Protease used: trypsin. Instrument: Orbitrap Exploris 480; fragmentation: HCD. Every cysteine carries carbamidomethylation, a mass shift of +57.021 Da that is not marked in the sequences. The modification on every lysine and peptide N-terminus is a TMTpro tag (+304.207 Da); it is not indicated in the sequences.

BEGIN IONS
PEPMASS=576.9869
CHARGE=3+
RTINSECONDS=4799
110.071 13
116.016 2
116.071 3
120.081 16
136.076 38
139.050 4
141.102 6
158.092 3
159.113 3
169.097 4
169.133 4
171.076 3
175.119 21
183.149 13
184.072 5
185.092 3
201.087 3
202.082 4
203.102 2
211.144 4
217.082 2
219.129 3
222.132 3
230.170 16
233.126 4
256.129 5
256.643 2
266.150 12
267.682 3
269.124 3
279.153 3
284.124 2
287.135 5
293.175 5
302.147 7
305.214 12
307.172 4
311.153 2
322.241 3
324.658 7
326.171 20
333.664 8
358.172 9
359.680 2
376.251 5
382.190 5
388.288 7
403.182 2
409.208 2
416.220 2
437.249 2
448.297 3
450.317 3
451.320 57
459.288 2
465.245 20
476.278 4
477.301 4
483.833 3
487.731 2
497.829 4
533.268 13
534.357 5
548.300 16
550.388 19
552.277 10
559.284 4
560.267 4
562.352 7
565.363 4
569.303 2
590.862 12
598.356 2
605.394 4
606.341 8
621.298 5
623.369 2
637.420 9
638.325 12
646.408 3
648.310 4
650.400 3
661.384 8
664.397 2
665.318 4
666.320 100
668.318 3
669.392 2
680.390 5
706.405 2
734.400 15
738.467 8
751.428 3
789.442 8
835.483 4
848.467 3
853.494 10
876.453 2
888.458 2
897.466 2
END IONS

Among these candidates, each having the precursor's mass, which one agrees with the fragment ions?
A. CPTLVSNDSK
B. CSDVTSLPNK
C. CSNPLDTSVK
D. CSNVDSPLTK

Answer: C

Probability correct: 99%
Explained peaks:
m/z 666.320: b3
m/z 451.320: y1
m/z 326.171: int PLD
m/z 465.245: b1
m/z 550.388: y2
m/z 305.214: cleaved tag
m/z 638.325: a3
m/z 552.277: b2
m/z 853.494: y5
m/z 637.420: y3
m/z 738.467: y4
m/z 648.310: b3-H2O
m/z 835.483: y5-H2O
m/z 848.467: a5
m/z 876.453: b5
m/z 403.182: int DTSV
m/z 437.249: a1